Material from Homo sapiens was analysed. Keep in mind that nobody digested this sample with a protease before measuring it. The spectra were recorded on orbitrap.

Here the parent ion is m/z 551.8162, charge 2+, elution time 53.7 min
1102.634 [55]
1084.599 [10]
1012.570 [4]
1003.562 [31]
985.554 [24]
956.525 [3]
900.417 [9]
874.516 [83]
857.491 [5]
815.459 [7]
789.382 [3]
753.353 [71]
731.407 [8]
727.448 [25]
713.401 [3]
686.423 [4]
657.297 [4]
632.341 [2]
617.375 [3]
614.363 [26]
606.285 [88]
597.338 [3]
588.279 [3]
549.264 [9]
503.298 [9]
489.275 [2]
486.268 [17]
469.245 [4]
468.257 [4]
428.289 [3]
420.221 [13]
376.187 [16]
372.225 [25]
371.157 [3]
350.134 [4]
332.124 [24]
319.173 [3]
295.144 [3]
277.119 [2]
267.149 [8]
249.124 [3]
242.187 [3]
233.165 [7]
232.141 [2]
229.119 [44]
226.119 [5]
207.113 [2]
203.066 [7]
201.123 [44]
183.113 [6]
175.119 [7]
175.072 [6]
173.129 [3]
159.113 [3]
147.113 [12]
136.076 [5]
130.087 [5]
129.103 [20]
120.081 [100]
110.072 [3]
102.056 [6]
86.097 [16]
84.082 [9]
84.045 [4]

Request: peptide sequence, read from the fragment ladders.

The precursor is at m/z 551.8162, its charge is 2+, and its neutral mass is 1101.618 Da.

The y-ion series, read from the C-terminus, with a start of 19.018 (water plus a proton):
y1 147.113: +128.095 = K
y3 372.225: +225.112 = a gap, perhaps P + Q
y4 486.268: +114.043 = N
y5 614.363: +128.095 = K
y6 727.448: +113.085 = L/I
y7 874.516: +147.068 = F
y8 1003.562: +129.046 = E
Step from the last y ion to MH+: 99.06 = V

b ions, from the N-terminus, starting at a proton (1.007):
b2 229.119: +228.112 = a gap, perhaps D + L/I, or E + V, or M + P
b3 376.187: +147.068 = F
b4 489.275: +113.088 = L/I
b6 731.407: +242.132 = a gap, perhaps E + L/I, or K + N
b8 956.525: +225.118 = a gap, perhaps P + Q
Spacing between the final b ion and MH+ minus water: 128.09 = K

Partial sequence: VEFLKN<225.118>K. Any L could be I.

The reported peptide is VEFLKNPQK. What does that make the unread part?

- PQ: calculated 225.111, observed 225.118
Its calculated mass is 1101.618 Da, and the precursor gives 1101.618.

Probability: 99%
Ions assigned:
- 147.11: y1
- 372.23: y3
- 486.27: y4
- 614.36: y5
- 727.45: y6
- 874.52: y7
- 1003.56: y8
- 229.12: b2
- 376.19: b3
- 489.28: b4
- 731.41: b6
- 956.53: b8
- 129.10: y1-H2O
- 130.09: y1-NH3
- 468.26: y4-H2O
- 469.25: y4-NH3
- 597.34: y5-NH3
- 857.49: y7-NH3
- 985.55: y8-H2O
- 713.40: b6-H2O
- 201.12: a2
- 1102.63: precursor
- 226.12: int(PQ)
- 242.19: int(LK)
- 249.12: int(EF-CO)
- 277.12: int(EF)
- 503.30: int(FLKN)
- 84.05: imm. E-H2O
- 84.08: imm. K-NH3
- 86.10: imm. L/I
- 102.06: imm. E
- 120.08: imm. F